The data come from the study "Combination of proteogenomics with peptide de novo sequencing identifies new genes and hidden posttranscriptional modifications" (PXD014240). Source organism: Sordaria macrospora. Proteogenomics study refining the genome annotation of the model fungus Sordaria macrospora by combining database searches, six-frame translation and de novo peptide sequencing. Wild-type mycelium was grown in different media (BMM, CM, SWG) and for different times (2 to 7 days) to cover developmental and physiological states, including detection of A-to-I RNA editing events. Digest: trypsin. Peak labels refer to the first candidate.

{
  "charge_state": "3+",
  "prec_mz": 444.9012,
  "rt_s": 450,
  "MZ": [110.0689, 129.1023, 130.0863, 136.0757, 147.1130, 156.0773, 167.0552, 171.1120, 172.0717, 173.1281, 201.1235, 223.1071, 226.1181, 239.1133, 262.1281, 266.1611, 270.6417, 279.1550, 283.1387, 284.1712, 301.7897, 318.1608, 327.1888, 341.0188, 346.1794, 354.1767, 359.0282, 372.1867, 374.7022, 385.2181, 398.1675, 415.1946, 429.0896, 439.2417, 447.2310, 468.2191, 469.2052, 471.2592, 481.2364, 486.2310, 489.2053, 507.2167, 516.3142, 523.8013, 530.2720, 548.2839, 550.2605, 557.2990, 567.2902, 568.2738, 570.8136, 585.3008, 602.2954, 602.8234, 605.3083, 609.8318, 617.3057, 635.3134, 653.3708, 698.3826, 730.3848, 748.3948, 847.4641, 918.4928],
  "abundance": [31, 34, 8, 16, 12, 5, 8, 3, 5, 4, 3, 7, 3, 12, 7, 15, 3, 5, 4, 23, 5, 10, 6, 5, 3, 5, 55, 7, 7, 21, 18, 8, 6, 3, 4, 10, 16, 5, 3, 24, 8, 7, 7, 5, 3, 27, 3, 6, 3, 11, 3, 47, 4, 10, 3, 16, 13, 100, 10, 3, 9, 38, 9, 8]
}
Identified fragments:
y1 147.11
y2 284.17
y3 385.22
y4 548.28
y5 635.31
y5^2 318.16
y6 748.39
y6^2 374.70
y7 847.46
y8 918.49
y9^2 523.80
y11^2 609.83
b2 172.07
b4 415.19
b5 486.23
b6 585.30
b7 698.38
y1-H2O 129.10
y1-NH3 130.09
y2-H2O 266.16
y4-H2O 530.27
y5-H2O 617.31
y6-H2O 730.38
b4-NH3 398.17
b5-H2O 468.22
b5-NH3 469.21
b6-H2O 567.29
b6-NH3 568.27
AV internal 171.11
LS-CO internal 173.13
LS internal 201.12
TH internal 239.11
GDKA internal 372.19
SYTH internal 489.21
Imm-H 110.07
Imm-Y 136.08
What it could be:
1. NGDKAVLSYTHK | 99%
Modified residues: none | Molecular formula: C58H93N17O19 | Calculated monoisotopic mass: 1331.6834 Da | Precursor error: -1.2 ppm | Backbone bonds with an ion: 11 of 11 | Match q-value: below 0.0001 | Protein match: Histidine biosynthesis trifunctional protein (SMACR_02870, A0A8S8ZWA6) | Residues: 474-485 | Taxon: Sordaria macrospora | Measured neutral mass: 1331.682 Da | Order taken from the database: none